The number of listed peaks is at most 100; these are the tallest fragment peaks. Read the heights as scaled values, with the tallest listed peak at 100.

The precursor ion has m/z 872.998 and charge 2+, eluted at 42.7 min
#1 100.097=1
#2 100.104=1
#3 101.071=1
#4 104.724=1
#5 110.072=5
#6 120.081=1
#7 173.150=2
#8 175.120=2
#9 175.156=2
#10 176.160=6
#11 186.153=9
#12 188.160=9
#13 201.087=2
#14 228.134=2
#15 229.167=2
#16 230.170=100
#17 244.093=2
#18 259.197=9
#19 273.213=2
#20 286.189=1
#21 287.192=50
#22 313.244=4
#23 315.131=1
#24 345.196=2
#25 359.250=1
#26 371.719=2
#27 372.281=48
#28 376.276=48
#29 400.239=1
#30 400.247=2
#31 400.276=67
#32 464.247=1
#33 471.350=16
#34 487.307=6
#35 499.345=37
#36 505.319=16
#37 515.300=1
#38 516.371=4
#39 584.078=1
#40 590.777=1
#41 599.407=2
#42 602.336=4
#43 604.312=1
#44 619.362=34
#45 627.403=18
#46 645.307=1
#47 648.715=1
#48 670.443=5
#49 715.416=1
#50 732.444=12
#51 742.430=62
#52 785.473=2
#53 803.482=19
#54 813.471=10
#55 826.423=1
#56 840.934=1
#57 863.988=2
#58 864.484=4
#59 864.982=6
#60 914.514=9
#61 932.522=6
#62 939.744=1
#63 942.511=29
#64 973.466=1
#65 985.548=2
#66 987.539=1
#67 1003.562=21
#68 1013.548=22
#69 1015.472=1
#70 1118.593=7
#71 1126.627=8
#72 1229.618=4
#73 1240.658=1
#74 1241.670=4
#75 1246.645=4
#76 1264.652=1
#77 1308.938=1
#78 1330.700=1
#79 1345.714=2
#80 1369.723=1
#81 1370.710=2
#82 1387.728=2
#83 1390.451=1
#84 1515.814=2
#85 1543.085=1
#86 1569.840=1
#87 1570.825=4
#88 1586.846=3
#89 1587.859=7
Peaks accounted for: y1 = 376.276; y2 = 505.319; y3 = 619.362; y4 = 732.444; y5 = 803.482; y6 = 932.522; y7 = 1003.562; y8 = 1118.593; y9 = 1246.645; y10 = 1345.714; b1 = 287.192; b2 = 400.276; b3 = 499.345; b4 = 627.403; b5 = 742.430; b6 = 813.471; b7 = 942.511; b8 = 1013.548; b9 = 1126.627; b11 = 1369.723; y1-NH3 = 359.250; y2-H2O = 487.307; y3-NH3 = 602.336; y4-NH3 = 715.416; y5-H2O = 785.473; y6-H2O = 914.514; y7-H2O = 985.548; y9-NH3 = 1229.618; a1 = 259.197; a2 = 372.281; a3 = 471.350; a4 = 599.407; p-H2O 2+ = 863.988; p-NH3 2+ = 864.484; AE internal = 201.087; VQ internal = 228.134; QD internal = 244.093; QDA internal = 315.131; imm(Q) = 101.071; tag ion = 230.170; p-NH3 2+ iso1 = 864.982
Sequence: (tmt)-GLVQDAEAINEK(tmt)
Chance of being right: 0.99
Alternatives: none
Calculated mass: 1743.9773 Da
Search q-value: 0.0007
Protein: Laminin subunit alpha-2 (Lama2, Q60675)
Residues: 1680-1691
Precursor neutral mass: 1743.981 Da

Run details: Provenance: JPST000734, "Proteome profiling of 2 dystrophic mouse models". This one is from Mus musculus. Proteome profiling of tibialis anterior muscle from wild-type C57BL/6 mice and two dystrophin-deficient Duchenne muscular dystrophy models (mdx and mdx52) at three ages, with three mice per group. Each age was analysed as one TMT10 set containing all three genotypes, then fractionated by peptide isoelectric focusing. Conditions of this sample: strain: C57BL/6 background; material: tibialis anterior muscle; health: mixed: healthy and Duchenne muscular dystrophy models; time: 80 weeks of age; multiplexed genotypes: wild type, mdx, mdx52 (3 mice each); fraction: IEF fraction 31. Protein cleavage by trypsin. The measurements used Q Exactive as the mass spectrometer and HCD for fragmentation.